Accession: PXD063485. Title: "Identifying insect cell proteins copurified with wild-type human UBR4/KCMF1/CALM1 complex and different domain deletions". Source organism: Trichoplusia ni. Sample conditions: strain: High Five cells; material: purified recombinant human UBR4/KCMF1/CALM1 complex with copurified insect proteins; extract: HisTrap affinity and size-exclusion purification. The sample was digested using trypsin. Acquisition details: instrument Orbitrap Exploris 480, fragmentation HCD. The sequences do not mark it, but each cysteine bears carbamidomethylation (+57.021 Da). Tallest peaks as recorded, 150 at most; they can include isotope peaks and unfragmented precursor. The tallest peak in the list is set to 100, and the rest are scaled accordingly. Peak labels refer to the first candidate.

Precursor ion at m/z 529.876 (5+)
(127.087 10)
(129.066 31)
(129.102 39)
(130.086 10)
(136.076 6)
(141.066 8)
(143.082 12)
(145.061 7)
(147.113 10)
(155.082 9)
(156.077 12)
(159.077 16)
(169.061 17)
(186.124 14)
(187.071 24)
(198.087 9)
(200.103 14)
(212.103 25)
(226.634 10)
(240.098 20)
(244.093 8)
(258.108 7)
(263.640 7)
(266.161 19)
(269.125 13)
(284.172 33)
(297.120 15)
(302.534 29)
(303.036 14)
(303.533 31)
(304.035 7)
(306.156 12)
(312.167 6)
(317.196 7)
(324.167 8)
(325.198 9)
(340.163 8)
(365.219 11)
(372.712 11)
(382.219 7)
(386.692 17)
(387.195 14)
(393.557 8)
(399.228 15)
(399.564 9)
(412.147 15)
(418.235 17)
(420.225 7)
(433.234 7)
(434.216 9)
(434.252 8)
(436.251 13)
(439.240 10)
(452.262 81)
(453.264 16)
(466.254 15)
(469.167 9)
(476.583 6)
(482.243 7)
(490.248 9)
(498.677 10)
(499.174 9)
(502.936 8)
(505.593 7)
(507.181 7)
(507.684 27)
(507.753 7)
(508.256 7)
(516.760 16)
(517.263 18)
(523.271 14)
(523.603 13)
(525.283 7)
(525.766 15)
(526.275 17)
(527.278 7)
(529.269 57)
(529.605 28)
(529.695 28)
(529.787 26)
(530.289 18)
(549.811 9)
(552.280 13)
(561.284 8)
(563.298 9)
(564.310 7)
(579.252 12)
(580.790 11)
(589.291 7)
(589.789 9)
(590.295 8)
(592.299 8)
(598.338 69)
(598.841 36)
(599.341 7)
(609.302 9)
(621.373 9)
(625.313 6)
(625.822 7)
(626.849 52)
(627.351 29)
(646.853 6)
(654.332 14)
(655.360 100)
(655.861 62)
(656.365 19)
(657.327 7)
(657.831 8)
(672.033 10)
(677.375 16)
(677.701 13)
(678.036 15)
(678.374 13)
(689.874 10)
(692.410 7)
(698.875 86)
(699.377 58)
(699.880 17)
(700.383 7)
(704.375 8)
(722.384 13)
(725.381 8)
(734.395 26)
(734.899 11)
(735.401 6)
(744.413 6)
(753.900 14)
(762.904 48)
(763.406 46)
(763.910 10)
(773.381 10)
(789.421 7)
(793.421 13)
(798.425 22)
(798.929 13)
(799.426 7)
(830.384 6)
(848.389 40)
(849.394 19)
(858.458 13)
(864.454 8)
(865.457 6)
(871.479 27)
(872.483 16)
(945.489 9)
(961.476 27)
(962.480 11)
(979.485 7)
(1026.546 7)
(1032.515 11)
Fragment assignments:
147.113: y1
284.172: y2
452.262: y4
226.634: y4^2
677.375: y6
871.479: y8
549.811: y10^2
598.338: y11^2
399.228: y11^3
626.849: y12^2
418.235: y12^3
655.360: y13^2
698.875: y14^2
466.254: y14^3
734.395: y15^2
762.904: y16^2
798.425: y17^2
187.071: b2
258.108: b3
979.485: b11
490.248: b11^2
525.766: b12^2
561.284: b13^2
589.789: b14^2
625.313: b15^2
592.299: b21^3
129.102: y1-H2O
130.086: y1-NH3
266.161: y2-H2O
434.252: y4-H2O
563.298: y5-NH3
646.853: y13-NH3^2
689.874: y14-H2O^2
753.900: y16-H2O^2
789.421: y17-H2O^2
169.061: b2-H2O
240.098: b3-H2O
297.120: b4-H2O
412.147: b5-H2O
469.167: b6-H2O
848.389: b10-H2O
961.476: b11-H2O
1032.515: b12-H2O
516.760: b12-H2O^2
552.280: b13-H2O^2
580.790: b14-H2O^2
159.077: a2
526.275: precursor-H2O^5
127.087: internal-PG-CO
129.066: internal-GA
143.082: internal-AA
145.061: internal-SG
155.082: internal-PG
186.124: internal-GK
200.103: internal-AAG
212.103: internal-GGP
244.093: internal-AGD
306.156: internal-PAH
325.198: internal-PAR
365.219: internal-PPGL
382.219: internal-GPAR
420.225: internal-PPPQ
434.216: internal-QPAH
399.564: y11^3 iso1
453.264: y4 iso1
517.263: b12-H2O^2 iso1
590.295: b14^2 iso1
598.841: y11^2 iso1
599.341: y11^2 iso2
627.351: y12^2 iso1
655.861: y13^2 iso1
656.365: y13^2 iso2
678.374: y6 iso1
699.377: y14^2 iso1
699.880: y14^2 iso2
700.383: y14^2 iso3
734.899: y15^2 iso1
735.401: y15^2 iso2
763.406: y16^2 iso1
763.910: y16^2 iso2
798.929: y17^2 iso1
799.426: y17^2 iso2
849.394: b10-H2O iso1
872.483: y8 iso1
962.480: b11-H2O iso1
Match: EGAGDGKPPGLAAGASGGPARPPPQPAHK (almost certain, 99%)
Mods: none; Elemental formula: C114H181N37O36; Cleavages seen: 16 of 28; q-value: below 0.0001; Taxon: Trichoplusia ni; Precursor neutral mass: 2644.344 Da; Residues whose order the peaks leave open: E1-G2, G4-L11, A20-R21, P24-Q25, P26-A27